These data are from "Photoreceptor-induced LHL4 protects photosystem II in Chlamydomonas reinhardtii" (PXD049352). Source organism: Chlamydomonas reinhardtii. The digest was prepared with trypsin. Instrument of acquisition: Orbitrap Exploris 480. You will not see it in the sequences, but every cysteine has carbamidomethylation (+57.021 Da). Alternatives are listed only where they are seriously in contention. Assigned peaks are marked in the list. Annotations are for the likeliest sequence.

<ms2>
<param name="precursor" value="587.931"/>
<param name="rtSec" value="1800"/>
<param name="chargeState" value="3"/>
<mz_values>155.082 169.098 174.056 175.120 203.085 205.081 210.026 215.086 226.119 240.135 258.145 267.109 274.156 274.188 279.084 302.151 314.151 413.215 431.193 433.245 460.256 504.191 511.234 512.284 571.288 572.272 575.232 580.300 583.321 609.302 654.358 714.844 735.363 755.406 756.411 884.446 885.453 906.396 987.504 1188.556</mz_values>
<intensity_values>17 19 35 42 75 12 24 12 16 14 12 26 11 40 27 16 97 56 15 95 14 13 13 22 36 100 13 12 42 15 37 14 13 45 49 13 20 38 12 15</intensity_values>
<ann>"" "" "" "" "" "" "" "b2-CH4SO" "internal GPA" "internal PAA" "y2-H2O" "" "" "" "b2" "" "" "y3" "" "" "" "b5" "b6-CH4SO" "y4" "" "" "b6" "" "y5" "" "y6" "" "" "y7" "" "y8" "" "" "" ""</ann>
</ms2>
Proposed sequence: M(ox)MGPAASDTETAAVHEK (medium); else MM(ox)GPAASDTETAAVHEK (very low)